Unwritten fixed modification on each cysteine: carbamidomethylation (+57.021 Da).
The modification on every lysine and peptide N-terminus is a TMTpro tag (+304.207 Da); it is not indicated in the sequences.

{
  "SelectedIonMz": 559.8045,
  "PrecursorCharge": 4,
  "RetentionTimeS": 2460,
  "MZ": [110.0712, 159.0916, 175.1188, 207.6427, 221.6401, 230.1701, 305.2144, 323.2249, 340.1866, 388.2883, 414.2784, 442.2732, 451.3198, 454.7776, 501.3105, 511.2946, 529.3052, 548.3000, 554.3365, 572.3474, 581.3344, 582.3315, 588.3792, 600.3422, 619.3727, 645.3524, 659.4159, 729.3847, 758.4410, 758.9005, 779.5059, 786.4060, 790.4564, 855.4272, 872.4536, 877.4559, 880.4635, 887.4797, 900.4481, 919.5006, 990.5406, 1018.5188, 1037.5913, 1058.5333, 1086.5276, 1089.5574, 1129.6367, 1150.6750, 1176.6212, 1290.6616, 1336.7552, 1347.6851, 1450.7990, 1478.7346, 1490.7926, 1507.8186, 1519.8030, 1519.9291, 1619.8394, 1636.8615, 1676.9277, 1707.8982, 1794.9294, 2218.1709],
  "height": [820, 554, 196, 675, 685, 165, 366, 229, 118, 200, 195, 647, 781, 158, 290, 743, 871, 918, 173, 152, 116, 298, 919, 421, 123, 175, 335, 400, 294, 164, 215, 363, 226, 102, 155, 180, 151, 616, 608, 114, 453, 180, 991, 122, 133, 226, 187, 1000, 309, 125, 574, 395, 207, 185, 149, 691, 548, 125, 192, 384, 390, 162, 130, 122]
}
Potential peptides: {"HSAEGNWIEEATKR": "99%"}
PTMs: only the fixed ones | Chemical formula: C85[13C]14H156N24[15N]4O30 | Monoisotopic mass: 2235.1893 Da | Matched intensity: 56% | Species: Rattus norvegicus | Measured neutral mass: 2235.189 Da
Marked peaks: 110.0712 -> imm(H) | 159.0916 -> imm(W) | 175.1188 -> y1 | 221.6401 -> b1^2 | 305.2144 -> cleaved tag | 414.2784 -> a1 | 442.2732 -> b1 | 454.7776 -> y5^2 | 501.3105 -> a2 | 511.2946 -> b2-18 | 529.3052 -> b2 | 572.3474 -> a3 | 582.3315 -> b3-18 | 600.3422 -> b3 | 729.3847 -> b4 | 779.5059 -> y4 | 786.4060 -> b5 | 872.4536 -> a6 | 900.4481 -> b6 | 1037.5913 -> y6 | 1058.5333 -> a7 | 1086.5276 -> b7 | 1150.6750 -> y7 | 1336.7552 -> y8 | 1450.7990 -> y9 | 1490.7926 -> y10-17 | 1507.8186 -> y10 | 1619.8394 -> y11-17 | 1636.8615 -> y11 | 1707.8982 -> y12 | 1794.9294 -> y13

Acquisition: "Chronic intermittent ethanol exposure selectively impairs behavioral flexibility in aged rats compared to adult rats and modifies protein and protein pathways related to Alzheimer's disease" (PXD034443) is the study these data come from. Derived from Rattus norvegicus. Sample conditions: material: hippocampus; time: aged (70 weeks old at start); tmt mix: ethanol gavage and water gavage rats; fraction: 22. For digestion, trypsin was used. Analysis was carried out on Q Exactive HF.